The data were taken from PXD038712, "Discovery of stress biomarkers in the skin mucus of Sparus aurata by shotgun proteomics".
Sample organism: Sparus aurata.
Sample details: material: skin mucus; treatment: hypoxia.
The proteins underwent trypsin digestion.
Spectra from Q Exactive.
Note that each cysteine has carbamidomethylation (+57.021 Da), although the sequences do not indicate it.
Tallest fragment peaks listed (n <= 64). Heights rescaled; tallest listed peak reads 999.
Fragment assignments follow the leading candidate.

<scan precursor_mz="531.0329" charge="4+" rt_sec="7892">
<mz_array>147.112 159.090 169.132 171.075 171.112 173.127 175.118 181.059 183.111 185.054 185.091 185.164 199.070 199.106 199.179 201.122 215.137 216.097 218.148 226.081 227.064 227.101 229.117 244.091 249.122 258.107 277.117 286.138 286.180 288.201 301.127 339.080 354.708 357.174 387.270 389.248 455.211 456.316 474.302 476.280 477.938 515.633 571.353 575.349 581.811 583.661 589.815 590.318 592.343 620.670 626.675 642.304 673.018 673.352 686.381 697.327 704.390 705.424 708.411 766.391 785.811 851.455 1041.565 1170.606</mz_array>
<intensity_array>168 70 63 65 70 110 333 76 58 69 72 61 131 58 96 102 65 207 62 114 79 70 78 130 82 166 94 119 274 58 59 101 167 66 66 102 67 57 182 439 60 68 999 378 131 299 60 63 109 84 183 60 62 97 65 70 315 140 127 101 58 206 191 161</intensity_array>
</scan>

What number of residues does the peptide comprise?
18 residues long.

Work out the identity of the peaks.
175.118 y1
387.270 y3
474.302 y4
571.353 y5
286.180 y5 2+
708.411 y6
354.708 y6 2+
581.811 y10 2+
477.938 y12 3+
515.633 y13 3+
583.661 y15 3+
626.675 y16 3+
244.091 b2
226.081 b2-H2O
227.064 b2-NH3
216.097 a2
455.211 int. PELD

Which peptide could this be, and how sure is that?
NEEGFLRLPELDHPSIVR [almost certain]
Another precursor seems to contribute: AGEVLGDVFEVSTIR, charge 3, m/z 531.28; its peaks: b3 258.107, y2 288.201, b4 357.174, y3 389.248, y4 476.280, y5 575.349, b7 642.304, y6 704.390, y7 851.455